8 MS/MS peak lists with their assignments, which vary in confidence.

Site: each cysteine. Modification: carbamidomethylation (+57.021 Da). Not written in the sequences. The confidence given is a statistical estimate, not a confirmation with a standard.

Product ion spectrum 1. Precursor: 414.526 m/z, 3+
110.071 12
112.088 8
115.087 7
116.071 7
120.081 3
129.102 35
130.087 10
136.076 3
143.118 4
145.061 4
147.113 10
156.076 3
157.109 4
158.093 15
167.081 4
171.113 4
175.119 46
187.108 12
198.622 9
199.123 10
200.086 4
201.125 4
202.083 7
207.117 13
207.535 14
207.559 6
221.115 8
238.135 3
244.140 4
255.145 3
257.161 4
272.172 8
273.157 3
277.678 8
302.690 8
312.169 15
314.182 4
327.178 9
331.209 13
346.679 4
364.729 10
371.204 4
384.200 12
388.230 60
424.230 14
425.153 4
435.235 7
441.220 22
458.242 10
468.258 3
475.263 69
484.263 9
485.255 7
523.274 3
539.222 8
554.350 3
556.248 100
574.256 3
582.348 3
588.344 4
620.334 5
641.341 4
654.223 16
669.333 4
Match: RT[Phospho]GSGDLSGGVR
Estimated probability: 0.70
Also possible: RTGS[Phospho]GDLSGGVR, 0.30
These differ only in where the modification sits.
Protein: Uncharacterized protein (NCU04227, Q1K6U6); Neutral mass: 1240.556 Da
Marked peaks (top candidate):
- immonium R-17, 112.088
- internal GS, 145.061
- y1-18, 157.109
- y1-17, 158.093
- y1, 175.119
- internal LS, 201.125
- internal GSG, 202.083
- b5-98(2+), 221.115
- y5(2+), 238.135
- y2-17, 257.161
- y3-17, 314.182
- y3, 331.209
- y4-17, 371.204
- b4-98, 384.200
- y4, 388.230
- b5-98, 441.220
- y5, 475.263
- b6-98, 556.248
- y6, 588.344
- b6, 654.223
- b7-98, 669.333

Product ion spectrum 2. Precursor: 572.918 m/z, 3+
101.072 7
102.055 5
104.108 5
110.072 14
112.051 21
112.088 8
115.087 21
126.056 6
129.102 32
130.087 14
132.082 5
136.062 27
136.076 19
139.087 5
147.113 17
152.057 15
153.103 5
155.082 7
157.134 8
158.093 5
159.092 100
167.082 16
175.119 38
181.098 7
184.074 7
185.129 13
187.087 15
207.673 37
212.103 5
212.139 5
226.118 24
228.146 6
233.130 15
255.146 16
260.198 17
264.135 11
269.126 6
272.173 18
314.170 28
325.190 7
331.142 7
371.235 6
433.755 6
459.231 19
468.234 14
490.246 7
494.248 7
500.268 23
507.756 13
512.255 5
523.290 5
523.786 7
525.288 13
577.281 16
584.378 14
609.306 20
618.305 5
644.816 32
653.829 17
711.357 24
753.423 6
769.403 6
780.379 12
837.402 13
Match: SGWASGHRS[Phospho]PNPMPR
Estimated probability: 0.65
Also possible: SGWAS[Phospho]GHRSPNPMPR, 0.30
These differ only in where the modification sits.
Protein: Sodium/hydrogen exchanger (NCU00453, Q7RXZ1); Neutral mass: 1715.732 Da
Marked peaks (top candidate):
- immonium H, 110.072
- immonium R-17, 112.088
- y1-17, 158.093
- immonium W, 159.092
- y1, 175.119
- y2-17, 255.146
- y2, 272.173
- b3, 331.142
- y4, 500.268
- y11-98(2+), 609.306
- y6, 711.357
- y7-98, 780.379

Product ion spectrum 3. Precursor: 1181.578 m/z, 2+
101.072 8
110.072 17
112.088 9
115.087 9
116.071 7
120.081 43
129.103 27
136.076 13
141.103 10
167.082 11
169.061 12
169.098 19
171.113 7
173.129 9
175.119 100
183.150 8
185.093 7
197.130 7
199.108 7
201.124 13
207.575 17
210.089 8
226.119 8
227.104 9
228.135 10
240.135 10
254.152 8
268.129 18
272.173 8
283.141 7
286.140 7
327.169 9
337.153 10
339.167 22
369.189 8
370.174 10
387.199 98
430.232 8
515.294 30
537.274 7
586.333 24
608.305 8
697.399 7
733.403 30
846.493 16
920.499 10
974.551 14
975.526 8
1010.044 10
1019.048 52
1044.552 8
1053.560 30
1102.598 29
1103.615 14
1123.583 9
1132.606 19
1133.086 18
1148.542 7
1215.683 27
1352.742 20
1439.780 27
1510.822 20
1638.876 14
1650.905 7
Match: ASS[Phospho]PTSLQASHLQQLFAKPDR
Estimated probability: 0.90
PTMs: phosphorylation on S3; Monoisotopic mass: 2361.1478 Da; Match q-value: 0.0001; Protein: DUF1168-domain-containing protein (NCU01844, Q1K568); Neutral mass: 2361.141 Da
Marked peaks:
- immonium Q, 101.072
- immonium H, 110.072
- immonium R-17, 112.088
- immonium F, 120.081
- internal PT-28, 171.113
- internal SL-28, 173.129
- y1, 175.119
- internal PT, 199.108
- internal SL, 201.124
- internal PTS-18, 268.129
- internal PTS, 286.140
- y3-18, 369.189
- y3-17, 370.174
- y3, 387.199
- internal TSLQ, 430.232
- y4, 515.294
- y5, 586.333
- y6, 733.403
- y7, 846.493
- y8, 974.551
- y18-18(2+), 1010.044
- y18(2+), 1019.048
- y19-98(2+), 1053.560
- y9, 1102.598
- precursor-98(2+), 1132.606
- y10, 1215.683
- y11, 1352.742
- y12, 1439.780
- y13, 1510.822
- y14, 1638.876

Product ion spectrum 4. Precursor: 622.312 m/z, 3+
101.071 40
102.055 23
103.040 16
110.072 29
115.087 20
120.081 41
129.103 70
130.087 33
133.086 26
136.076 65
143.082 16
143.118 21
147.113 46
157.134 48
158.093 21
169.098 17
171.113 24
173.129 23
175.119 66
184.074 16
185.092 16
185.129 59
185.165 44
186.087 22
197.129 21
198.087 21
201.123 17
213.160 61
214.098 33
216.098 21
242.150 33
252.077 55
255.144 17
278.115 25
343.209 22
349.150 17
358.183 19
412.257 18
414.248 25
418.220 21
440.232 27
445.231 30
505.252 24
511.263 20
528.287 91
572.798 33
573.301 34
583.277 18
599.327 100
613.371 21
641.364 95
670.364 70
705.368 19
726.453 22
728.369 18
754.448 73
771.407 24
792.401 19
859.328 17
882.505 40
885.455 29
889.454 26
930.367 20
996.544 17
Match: ERELLLQNTAANAVS[Phospho]R
Estimated probability: 0.98
PTMs: phosphorylation on S15; Monoisotopic mass: 1863.9204 Da; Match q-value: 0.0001; Protein: Uncharacterized protein (NCU01487, Q7RXU5); Neutral mass: 1863.914 Da
Marked peaks:
- immonium Q, 101.071
- a1, 102.055
- y1-17, 158.093
- y1, 175.119
- y3-98, 343.209
- y6(2+), 349.150
- y4-98, 414.248
- b4, 528.287
- y6-98, 599.327
- a5, 613.371
- b5, 641.364
- y7-98, 670.364
- a6, 726.453
- b6, 754.448
- y8-98, 771.407
- b7, 882.505
- y9-98, 885.455
- b8, 996.544

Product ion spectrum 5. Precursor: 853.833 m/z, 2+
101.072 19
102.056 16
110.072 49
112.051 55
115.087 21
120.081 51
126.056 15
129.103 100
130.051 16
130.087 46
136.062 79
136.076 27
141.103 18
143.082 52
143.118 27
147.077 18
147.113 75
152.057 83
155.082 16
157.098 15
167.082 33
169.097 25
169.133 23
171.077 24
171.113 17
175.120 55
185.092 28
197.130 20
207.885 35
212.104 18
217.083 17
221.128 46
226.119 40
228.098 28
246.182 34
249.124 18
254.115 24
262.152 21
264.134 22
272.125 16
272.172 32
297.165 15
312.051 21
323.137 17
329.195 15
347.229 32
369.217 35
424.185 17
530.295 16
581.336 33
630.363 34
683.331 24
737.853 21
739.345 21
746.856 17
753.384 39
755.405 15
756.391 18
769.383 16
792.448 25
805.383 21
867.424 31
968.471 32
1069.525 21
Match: TS[Phospho]TS[Phospho]TTTNGDSFTVK
Estimated probability: 0.45
Also possible: TS[Phospho]TST[Phospho]TTNGDSFTVK, 0.25; T[Phospho]STS[Phospho]TTTNGDSFTVK, 0.10
These differ only in where the modification sits.
Neutral mass: 1705.651 Da
Marked peaks (top candidate):
- immonium F, 120.081
- y1-18, 129.103
- y1-17, 130.087
- y1, 147.113
- b2-98, 171.077
- y2, 246.182
- b3-98, 272.125
- y3, 347.229
- y5, 581.336
- y7, 753.384
- y8, 867.424
- y9, 968.471
- y10, 1069.525

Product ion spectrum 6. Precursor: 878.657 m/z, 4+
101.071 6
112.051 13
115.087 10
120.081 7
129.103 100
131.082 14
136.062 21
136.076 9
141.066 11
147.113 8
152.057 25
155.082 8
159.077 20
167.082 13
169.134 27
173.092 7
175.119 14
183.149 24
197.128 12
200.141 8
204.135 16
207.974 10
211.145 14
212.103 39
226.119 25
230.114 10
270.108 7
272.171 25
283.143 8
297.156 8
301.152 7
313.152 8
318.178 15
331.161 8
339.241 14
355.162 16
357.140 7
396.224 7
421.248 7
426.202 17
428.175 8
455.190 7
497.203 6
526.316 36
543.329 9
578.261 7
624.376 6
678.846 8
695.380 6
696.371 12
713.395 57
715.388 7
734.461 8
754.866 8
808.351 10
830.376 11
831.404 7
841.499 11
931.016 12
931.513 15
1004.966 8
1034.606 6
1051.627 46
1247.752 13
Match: ASATDSANES[Phospho]ES[Phospho]AAAKPQEASTPVPIKPQAVNGK
Estimated probability: 0.30
Also possible: ASATDS[Phospho]ANESES[Phospho]AAAKPQEASTPVPIKPQAVNGK, 0.25; ASATDS[Phospho]ANES[Phospho]ESAAAKPQEASTPVPIKPQAVNGK, 0.25
These differ only in where the modification sits.
Neutral mass: 3510.599 Da
Marked peaks (top candidate):
- immonium Q, 101.071
- y1-18, 129.103
- a2, 131.082
- b2-18, 141.066
- y1, 147.113
- b2, 159.077
- y2, 204.135
- b3-18, 212.103
- b3, 230.114
- internal PQA, 297.156
- y3-17, 301.152
- b4-18, 313.152
- y3, 318.178
- b4, 331.161
- internal PIK, 339.241
- internal PQE, 355.162
- internal PQAV, 396.224
- y8(2+), 421.248
- internal PQEA, 426.202
- b5-18, 428.175
- y10(2+), 526.316
- y12(2+), 624.376
- y7-17, 696.371
- y7, 713.395
- y8, 841.499
- y18(2+), 931.016
- y18(2+) M+1, 931.513
- y10-17, 1034.606
- y10, 1051.627
- y12, 1247.752

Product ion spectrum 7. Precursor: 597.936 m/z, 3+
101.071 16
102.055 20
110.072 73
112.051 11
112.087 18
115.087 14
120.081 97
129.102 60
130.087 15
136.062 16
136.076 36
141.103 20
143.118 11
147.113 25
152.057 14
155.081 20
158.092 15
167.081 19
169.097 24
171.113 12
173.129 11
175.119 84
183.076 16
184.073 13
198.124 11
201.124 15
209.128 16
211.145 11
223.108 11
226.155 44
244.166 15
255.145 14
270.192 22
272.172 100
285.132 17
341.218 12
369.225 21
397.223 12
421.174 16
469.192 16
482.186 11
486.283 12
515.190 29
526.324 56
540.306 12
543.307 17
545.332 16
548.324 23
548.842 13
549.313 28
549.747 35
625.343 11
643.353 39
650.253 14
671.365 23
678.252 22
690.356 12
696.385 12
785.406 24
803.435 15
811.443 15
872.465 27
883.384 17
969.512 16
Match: RLS[Phospho]FGQNPASS[Phospho]SKPR
Estimated probability: 0.40
Also possible: RLS[Phospho]FGQNPAS[Phospho]SSKPR, 0.30; RLS[Phospho]FGQNPASSS[Phospho]KPR, 0.25
These differ only in where the modification sits.
Protein: PH domain-containing protein (NCU02750, Q7SGA0); Neutral mass: 1790.786 Da
Marked peaks (top candidate):
- immonium Q, 101.071
- immonium R-17, 112.087
- immonium F, 120.081
- y1-17, 158.092
- y1, 175.119
- y2-17, 255.145
- b2, 270.192
- y2, 272.172
- b4-98, 486.283
- b5-98, 543.307
- y6-98, 643.353
- b6-98, 671.365
- b7-98, 785.406
- y8-98, 811.443
- b7, 883.384

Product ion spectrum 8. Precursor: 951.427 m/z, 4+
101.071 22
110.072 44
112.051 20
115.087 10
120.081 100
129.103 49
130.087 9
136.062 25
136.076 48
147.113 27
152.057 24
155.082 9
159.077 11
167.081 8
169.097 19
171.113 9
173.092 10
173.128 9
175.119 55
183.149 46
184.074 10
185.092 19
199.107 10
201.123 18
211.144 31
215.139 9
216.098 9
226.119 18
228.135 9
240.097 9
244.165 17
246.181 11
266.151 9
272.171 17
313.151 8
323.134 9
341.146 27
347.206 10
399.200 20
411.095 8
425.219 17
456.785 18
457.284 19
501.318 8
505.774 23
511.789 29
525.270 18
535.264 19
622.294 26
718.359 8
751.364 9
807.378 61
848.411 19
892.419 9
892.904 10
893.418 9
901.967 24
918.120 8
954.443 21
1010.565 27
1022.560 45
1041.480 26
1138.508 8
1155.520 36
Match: IPPGFGPVHGNSS[Phospho]PSGAYGNGGQFDAVNSFGQSGMATR
Estimated probability: 0.35
Also possible: IPPGFGPVHGNS[Phospho]SPSGAYGNGGQFDAVNSFGQSGMATR, 0.15; IPPGFGPVHGNSSPSGAY[Phospho]GNGGQFDAVNSFGQSGMATR, 0.05
These differ only in where the modification sits.
Neutral mass: 3801.679 Da
Marked peaks (top candidate):
- immonium Q, 101.071
- immonium H, 110.072
- immonium F, 120.081
- immonium Y, 136.076
- internal PG, 155.082
- internal PS-18, 167.081
- internal AV, 171.113
- internal AT, 173.092
- y1, 175.119
- a2, 183.149
- internal PS, 185.092
- b2, 211.144
- internal QS, 216.098
- internal PSGA, 313.151
- y3, 347.206
- internal PPGF, 399.200
- y5, 535.264
- y6, 622.294
- y8, 807.378
- b18-18(2+), 892.904
- y9, 954.443
- y10, 1041.480
- y11-17, 1138.508
- y11, 1155.520

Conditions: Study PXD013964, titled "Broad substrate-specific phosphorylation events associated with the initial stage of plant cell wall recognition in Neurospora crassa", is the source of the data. The origin of the sample is Neurospora crassa. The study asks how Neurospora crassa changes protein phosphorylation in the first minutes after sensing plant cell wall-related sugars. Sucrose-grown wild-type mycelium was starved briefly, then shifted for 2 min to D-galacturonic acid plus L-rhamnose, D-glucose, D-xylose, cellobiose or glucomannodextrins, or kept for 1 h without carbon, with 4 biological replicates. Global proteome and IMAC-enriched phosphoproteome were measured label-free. The digesting enzyme was trypsin. The spectra were recorded on Q Exactive.